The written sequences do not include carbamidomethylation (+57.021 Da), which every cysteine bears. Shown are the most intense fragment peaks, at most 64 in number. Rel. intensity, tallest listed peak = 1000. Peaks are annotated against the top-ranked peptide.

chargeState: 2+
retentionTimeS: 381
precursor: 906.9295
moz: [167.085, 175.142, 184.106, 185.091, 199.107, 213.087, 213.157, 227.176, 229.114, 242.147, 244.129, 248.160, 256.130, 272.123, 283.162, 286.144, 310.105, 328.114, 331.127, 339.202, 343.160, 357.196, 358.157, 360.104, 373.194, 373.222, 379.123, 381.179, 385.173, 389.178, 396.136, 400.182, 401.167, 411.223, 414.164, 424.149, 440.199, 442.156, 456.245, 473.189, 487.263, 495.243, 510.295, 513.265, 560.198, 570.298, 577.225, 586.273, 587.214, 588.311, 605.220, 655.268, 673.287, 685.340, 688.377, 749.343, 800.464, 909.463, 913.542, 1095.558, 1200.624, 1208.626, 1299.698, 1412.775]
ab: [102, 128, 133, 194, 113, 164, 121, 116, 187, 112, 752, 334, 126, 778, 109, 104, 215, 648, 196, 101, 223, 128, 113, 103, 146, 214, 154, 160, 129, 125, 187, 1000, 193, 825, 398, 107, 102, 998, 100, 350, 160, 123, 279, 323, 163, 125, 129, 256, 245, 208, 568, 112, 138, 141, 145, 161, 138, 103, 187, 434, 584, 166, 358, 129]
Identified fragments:
248.16 → y2 +TK
411.22 → y3 +Y
510.30 → y4 +V
1095.56 → y9
1208.63 → y10 +I
213.09 → b2 +(+26.02)-EG
328.11 → b3 +D
442.16 → b4 +N
605.22 → b5 +Y
310.11 → b3-18
424.15 → b4-18
587.21 → b5-18
185.09 → a2
414.16 → a4
577.23 → a5
360.10 → int(DED)
473.19 → int(IDED)
Sequence: (+26.02)-EGDNYIDEDLLVYTK
Confidence: 90%
Calculated monoisotopic mass: 1811.8465 Da; Intensity explained: 39%; Bond coverage: 8 of 14; Protein match: GYF domain-containing protein (PF3D7_0604500, C6KSP3)

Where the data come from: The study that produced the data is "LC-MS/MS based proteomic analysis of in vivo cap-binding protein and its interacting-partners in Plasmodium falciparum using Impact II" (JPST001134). Material from Plasmodium falciparum 3D7 was analysed. Conditions of this sample: strain: 3D7. Proteins were cut into peptides with trypsin. Analysis was carried out on impact II.